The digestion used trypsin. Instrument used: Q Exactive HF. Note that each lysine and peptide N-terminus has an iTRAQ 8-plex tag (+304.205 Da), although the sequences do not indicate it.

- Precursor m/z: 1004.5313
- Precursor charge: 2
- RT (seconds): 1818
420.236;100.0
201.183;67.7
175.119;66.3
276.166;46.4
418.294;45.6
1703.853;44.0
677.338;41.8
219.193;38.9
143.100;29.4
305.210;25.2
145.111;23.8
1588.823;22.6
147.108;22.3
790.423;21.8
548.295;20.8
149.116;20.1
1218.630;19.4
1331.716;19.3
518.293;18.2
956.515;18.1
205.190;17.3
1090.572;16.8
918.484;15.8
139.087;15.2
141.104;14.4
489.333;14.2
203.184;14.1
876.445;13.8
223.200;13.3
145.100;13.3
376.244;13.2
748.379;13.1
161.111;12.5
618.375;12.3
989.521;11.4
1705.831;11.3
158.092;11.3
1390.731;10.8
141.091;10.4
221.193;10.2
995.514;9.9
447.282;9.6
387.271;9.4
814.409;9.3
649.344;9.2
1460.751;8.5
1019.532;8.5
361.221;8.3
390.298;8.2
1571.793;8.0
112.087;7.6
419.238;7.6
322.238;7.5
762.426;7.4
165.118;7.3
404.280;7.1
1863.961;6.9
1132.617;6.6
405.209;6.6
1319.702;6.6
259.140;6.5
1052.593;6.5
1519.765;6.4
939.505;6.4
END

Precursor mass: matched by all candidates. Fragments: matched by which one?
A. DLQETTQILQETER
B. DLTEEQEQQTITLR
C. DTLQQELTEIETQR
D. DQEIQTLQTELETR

D.

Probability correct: 99%
Fragment annotation:
- immonium R-NH3, 112.087
- y(1)-NH3+, 158.092
- y(1)+, 175.119
- y(2)-NH3+, 259.140
- y(2)+, 276.166
- intact tag, 305.210
- y(3)+, 405.209
- b(1)+, 420.236
- y(4)+, 518.293
- b(2)+, 548.295
- a(3)+, 649.344
- b(3)+, 677.338
- y(6)+, 748.379
- a(4)+, 762.426
- b(4)+, 790.423
- y(7)+, 876.445
- b(5)+, 918.484
- y(8)+, 989.521
- p-H2O++, 995.514
- b(6)+, 1019.532
- y(9)+, 1090.572
- b(7)+, 1132.617
- y(10)+, 1218.630
- y(11)+, 1331.716
- y(12)+, 1460.751
- y(13)-NH3+, 1571.793
- y(13)+, 1588.823
Probably mixed in: IAEASYLPTQQDVLR (2+, m/z 1004.55): y(3)+ 387.271, b(2)+ 489.333, b(3)+ 618.375, b(6)+ 939.505, y(8)+ 956.515, b(7)+ 1052.593, y(11)+ 1319.702, y(12)+ 1390.731, y(13)+ 1519.765